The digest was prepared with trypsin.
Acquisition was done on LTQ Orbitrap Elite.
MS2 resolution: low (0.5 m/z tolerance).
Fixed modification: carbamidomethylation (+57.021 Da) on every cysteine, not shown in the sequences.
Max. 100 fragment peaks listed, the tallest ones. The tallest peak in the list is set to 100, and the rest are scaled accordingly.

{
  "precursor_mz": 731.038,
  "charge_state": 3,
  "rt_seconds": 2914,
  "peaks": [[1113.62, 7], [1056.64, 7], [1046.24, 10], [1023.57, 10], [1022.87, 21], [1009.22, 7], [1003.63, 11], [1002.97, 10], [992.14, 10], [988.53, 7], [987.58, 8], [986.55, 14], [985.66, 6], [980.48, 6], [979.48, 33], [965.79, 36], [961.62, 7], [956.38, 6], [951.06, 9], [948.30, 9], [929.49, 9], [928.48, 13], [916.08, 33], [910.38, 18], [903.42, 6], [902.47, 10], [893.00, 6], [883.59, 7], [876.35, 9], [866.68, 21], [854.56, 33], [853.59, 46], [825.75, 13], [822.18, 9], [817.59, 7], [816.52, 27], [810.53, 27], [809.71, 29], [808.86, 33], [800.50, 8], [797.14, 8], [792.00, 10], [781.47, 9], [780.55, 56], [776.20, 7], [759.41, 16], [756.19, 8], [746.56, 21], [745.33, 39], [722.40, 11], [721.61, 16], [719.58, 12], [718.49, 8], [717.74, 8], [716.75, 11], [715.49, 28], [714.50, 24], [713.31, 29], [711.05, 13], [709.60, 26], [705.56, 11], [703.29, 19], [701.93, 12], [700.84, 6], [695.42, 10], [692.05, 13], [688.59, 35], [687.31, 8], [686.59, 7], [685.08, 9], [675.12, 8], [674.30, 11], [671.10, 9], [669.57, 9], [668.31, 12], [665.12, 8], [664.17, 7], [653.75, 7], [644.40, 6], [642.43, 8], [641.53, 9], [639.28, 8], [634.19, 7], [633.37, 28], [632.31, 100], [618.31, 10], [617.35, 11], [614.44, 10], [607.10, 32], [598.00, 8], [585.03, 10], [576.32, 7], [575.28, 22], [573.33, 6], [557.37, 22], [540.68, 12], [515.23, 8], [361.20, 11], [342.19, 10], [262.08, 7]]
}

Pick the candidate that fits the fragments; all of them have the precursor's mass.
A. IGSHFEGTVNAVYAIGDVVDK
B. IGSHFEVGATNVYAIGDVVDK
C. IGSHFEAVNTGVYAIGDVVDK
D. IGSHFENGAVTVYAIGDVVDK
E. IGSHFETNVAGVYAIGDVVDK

E fits best.

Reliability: 99%
Fragment ions: 262.08 (y2+); 361.20 (y3+); 557.37 (b11++ or y5-H2O+); 575.28 (y5+); 576.32 (y5+ isotope); 607.10 (b12++); 632.31 (y6+); 633.37 (y6+ isotope); 644.40 (y13-H2O++); 688.59 (b13++); 745.33 (y7+); 780.55 (b15++); 808.86 (b16++); 816.52 (y8+); 817.59 (y8+ isotope); 866.68 (b17++); 916.08 (b18++); 965.79 (b19++); 979.48 (y9+); 980.48 (y9+ isotope); 1056.64 (b10+); 1113.62 (b11+)